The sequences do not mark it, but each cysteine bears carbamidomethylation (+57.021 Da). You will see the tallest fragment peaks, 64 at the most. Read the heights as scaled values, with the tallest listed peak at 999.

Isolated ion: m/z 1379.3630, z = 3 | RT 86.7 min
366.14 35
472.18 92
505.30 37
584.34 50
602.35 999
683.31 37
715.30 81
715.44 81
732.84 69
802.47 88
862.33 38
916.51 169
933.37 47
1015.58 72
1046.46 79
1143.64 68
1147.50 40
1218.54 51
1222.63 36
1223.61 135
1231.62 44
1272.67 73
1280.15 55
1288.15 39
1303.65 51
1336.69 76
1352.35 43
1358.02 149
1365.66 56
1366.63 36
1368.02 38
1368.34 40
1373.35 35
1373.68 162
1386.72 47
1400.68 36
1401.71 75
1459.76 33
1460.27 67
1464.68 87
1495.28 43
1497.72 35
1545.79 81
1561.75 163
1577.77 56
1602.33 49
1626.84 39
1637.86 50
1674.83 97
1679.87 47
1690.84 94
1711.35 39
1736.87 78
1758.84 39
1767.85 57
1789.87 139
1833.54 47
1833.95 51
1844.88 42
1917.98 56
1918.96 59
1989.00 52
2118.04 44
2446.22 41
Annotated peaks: 505.30 is y5; 602.35 is y6; 715.44 is y7; 802.47 is y8; 916.51 is y9; 1015.58 is y10; 1143.64 is y11; 1272.67 is y12; 1401.71 is y13; 1561.75 is y14; 1674.83 is y15; 1789.87 is y16; 1917.98 is y17; 1989.00 is y18; 2118.04 is y19; 2446.22 is y22; 1223.61 is y22++; 1280.15 is y23++; 1336.69 is y24++; 1459.76 is y26++; 1495.28 is y27++; 1545.79 is y28++; 1602.33 is y29++; 1637.86 is y30++; 472.18 is b4; 715.30 is b6; 862.33 is b7; 933.37 is b8; 1046.46 is b9; 1147.50 is b10; 1218.54 is b11; 683.31 is b12++; 1464.68 is b13; 732.84 is b13++; 1577.77 is b14; 1690.84 is b15; 1231.62 is b22++; 1288.15 is b23++; 1767.85 is b31++; 1844.88 is b33++; 584.34 is y6-H2O; 1400.68 is b13-CH4SO; 1626.84 is b15-CH4SO; 1758.84 is b31-H2O++; 1358.02 is p-CH4SO+++; 1373.35 is p-H2O+++; 1373.68 is p-NH3+++; 1460.27 is y26++ 13C
Top hit: NNNEKDM[Oxidation]ALTAFVLISLQEAKDICEEQVNSLPGSITK
Match confidence: fairly confident
Molecular formula: C176H291N47O63S2
Mass error: +5.3 ppm
Share of listed intensity explained: 85%
Cleavages seen: 27 of 36
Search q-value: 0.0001
Protein: Complement C3 (C3, P01024)
Stretches of unproven order: N1-E4, K5-D6, S16-Q18, S34-K37

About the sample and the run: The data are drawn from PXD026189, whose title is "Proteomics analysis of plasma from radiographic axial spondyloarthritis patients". Taxonomy: Homo sapiens. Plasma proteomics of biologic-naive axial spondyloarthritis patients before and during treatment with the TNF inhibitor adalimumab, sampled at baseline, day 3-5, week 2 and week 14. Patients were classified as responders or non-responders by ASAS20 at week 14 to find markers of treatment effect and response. Plasma depleted of six abundant proteins (Hu6 affinity cartridge), short SDS-PAGE migration, single band excised, trypsin digestion, label-free LC-MS/MS on Q Exactive HF. The sample: material: depleted plasma; treatment: adalimumab; clinical group: axial spondyloarthritis, non-responder. Peptides were generated by digestion with trypsin. The spectra were recorded on Q Exactive HF.